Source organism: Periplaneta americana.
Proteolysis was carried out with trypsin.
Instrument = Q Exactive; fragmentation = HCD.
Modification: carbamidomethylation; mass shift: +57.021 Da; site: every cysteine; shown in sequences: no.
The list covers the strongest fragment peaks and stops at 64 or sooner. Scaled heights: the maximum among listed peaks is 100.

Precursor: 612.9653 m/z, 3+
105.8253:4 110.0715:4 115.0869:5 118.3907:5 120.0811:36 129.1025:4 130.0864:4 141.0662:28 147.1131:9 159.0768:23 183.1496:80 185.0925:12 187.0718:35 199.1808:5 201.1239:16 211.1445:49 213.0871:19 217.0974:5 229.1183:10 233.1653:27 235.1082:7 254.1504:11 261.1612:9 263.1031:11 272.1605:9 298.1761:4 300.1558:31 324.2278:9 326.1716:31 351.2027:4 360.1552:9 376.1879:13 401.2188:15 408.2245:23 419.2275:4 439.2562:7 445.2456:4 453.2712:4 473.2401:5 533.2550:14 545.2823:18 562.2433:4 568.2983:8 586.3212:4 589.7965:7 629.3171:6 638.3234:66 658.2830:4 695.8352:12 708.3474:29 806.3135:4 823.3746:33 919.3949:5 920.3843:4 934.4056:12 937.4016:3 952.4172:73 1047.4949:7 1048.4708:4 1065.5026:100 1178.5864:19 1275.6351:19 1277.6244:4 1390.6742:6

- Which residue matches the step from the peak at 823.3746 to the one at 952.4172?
  The match is glutamate (E): gap 129.0426, residue mass 129.0426.

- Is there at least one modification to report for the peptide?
  Negative.

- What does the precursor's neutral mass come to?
  1835.874 Da, i.e. (m/z − 1.00728) × 3.

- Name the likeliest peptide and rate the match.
    ADLFDPIIEDYHGGFK | 99%

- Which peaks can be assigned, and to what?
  [(110.07, "Imm-H"), (120.08, "Imm-F"), (129.10, "y1-18"), (130.09, "y1-17"), (147.11, "y1"), (159.08, "a2"), (183.15, "int(PI-28)"), (185.09, "int(DP-28)"), (187.07, "b2"), (201.12, "int(DL-28)"), (211.14, "int(PI)"), (213.09, "int(DP)"), (229.12, "int(DL)"), (233.17, "int(LF-28)"), (235.11, "int(FD-28)"), (261.16, "int(LF)"), (263.10, "int(FD)"), (272.16, "a3"), (300.16, "b3"), (324.23, "int(PII)"), (326.17, "int(DPI)"), (351.20, "y3"), (360.16, "int(FDP)"), (376.19, "int(DLF)"), (408.22, "y4"), (439.26, "int(DPII)"), (453.27, "int(PIIE)"), (473.24, "int(LFDP)"), (533.26, "y9^2"), (545.28, "y5"), (568.30, "int(PIIED)"), (589.80, "y10^2"), (629.32, "y11-18^2"), (638.32, "y11^2"), (695.84, "y12^2"), (708.35, "y6"), (823.37, "y7"), (934.41, "y8-18"), (952.42, "y8"), (1047.49, "y9-18"), (1048.47, "y9-17"), (1065.50, "y9"), (1178.59, "y10"), (1275.64, "y11"), (1390.67, "y12")]

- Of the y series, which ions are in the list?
  y1, y3, y4, y5, y6, y7, y8, y9, y10, y11 and y12.

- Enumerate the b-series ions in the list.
  b2 and b3.

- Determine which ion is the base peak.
  m/z 1065.5026, ion y9, the last 9 residues (IEDYHGGFK), charge 1+.